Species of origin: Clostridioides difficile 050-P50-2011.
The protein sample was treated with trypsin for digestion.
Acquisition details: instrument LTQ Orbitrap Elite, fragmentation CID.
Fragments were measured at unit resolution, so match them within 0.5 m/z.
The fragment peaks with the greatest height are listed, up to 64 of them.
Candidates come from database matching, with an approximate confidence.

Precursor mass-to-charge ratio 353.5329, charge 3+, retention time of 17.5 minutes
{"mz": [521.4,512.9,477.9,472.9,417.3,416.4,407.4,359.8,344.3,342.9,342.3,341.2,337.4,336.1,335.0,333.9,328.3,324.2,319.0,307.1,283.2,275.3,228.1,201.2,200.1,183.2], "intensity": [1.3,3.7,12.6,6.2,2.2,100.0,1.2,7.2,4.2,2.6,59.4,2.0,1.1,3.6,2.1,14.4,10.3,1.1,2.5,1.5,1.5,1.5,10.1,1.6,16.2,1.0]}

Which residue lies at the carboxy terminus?
Lysine, written K.

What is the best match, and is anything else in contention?
1. NIIGEKEQK (0.99)

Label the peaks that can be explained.
200.1 -> a2+ or b4++, 228.1 -> b2+, 328.3 -> b6++, 341.2 -> b3+, 359.8 -> y6++, 416.4 -> y7++, 472.9 -> y8++

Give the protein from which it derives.
Formylglycinamidine ribonucleotide synthetase (purL_2, A0A381I421), residues 883 to 891.

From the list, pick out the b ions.
b2, b3 and b6.

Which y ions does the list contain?
y6, y7 and y8.